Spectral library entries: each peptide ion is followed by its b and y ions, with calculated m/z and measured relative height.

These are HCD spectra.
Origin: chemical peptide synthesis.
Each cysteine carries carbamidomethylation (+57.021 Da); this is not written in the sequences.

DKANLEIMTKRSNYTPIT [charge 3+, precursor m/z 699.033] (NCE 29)
120.066 : 28 "y1", 233.150 : 5 "y2", 244.129 : 16 "b2",
315.166 : 9 "b3", 330.202 : 50 "y3", 429.209 : 6 "b4",
431.250 : 5 "y4", 542.293 : 8 "b5", 671.336 : 17 "b6",
751.393 : 6 "b13²⁺", 784.420 : 18 "b7", 832.925 : 15 "b14²⁺",
833.945 : 7 "y14²⁺", 883.449 : 100 "b15²⁺", 890.967 : 6 "y15²⁺",
915.460 : 5 "b8", 926.485 : 21 "y16²⁺", 931.975 : 8 "b16²⁺",
988.517 : 26 "b17²⁺"

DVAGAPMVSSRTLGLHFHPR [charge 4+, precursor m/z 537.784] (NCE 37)
175.119 : 9 "y1", 215.103 : 49 "b2", 272.172 : 14 "y2",
286.140 : 8 "b3", 343.161 : 3 "b4", 347.183 : 18 "y5²⁺",
409.231 : 14 "y3", 502.948 : 3 "y13³⁺", 546.628 : 3 "y14³⁺",
556.299 : 29 "y4", 578.979 : 66 "y15³⁺", 602.658 : 3 "y16³⁺",
660.868 : 6 "y11²⁺", 693.358 : 17 "y5", 704.384 : 55 "y12²⁺",
753.918 : 100 "y13²⁺", 819.438 : 100 "y14²⁺", 863.464 : 6 "y7",
867.965 : 62 "y15²⁺", 903.483 : 3 "y16²⁺", 931.994 : 7 "y17²⁺",
1077.595 : 4 "y9"

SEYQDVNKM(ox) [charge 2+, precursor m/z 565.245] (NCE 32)
166.053 : 18 "y1", 217.082 : 100 "b2", 294.148 : 38 "y2",
380.145 : 12 "b3", 408.191 : 39 "y3", 457.208 : 17 "y7²⁺",
507.260 : 26 "y4", 622.286 : 78 "y5", 750.345 : 32 "y6",
913.408 : 36 "y7"

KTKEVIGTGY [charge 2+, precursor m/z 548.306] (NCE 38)
182.081 : 100 "y1", 230.150 : 14 "b2", 239.103 : 89 "y2",
340.150 : 9 "y3", 358.245 : 6 "b3", 378.734 : 1 "b7²⁺",
397.172 : 4 "y4", 457.769 : 2 "b9²⁺", 487.287 : 7 "b4",
510.256 : 4 "y5", 586.356 : 18 "b5", 609.324 : 2 "y6",
699.440 : 19 "b6", 756.461 : 10 "b7", 857.509 : 7 "b8",
866.462 : 3 "y8", 914.531 : 6 "b9", 967.509 : 2 "y9"

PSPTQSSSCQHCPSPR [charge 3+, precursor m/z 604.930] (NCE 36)
175.119 : 6 "y1", 185.092 : 42 "b2", 272.172 : 8 "y2",
377.177 : 5 "y6²⁺", 456.257 : 100 "y4", 599.251 : 6 "b11²⁺",
608.253 : 23 "y10²⁺", 616.287 : 64 "y5", 651.769 : 57 "y11²⁺",
715.799 : 14 "y12²⁺", 753.346 : 34 "y6", 766.322 : 55 "y13²⁺",
814.849 : 29 "y14²⁺", 858.365 : 7 "y15²⁺", 881.405 : 18 "y7",
1041.435 : 17 "y8", 1128.467 : 18 "y9", 1215.499 : 17 "y10",
1302.531 : 21 "y11"

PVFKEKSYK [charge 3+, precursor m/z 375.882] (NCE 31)
147.113 : 34 "y1", 197.128 : 28 "b2", 236.650 : 2 "b4²⁺",
263.155 : 2 "y4²⁺", 301.171 : 3 "b5²⁺", 310.176 : 14 "y2",
327.676 : 1 "y5²⁺", 344.197 : 5 "b3", 365.218 : 3 "b6²⁺",
391.724 : 30 "y6²⁺", 397.208 : 35 "y3", 408.734 : 2 "b7²⁺",
465.258 : 100 "y7²⁺", 472.292 : 2 "b4", 514.792 : 50 "y8²⁺",
525.303 : 20 "y4", 601.334 : 2 "b5", 654.346 : 51 "y5",
782.441 : 45 "y6", 929.509 : 14 "y7"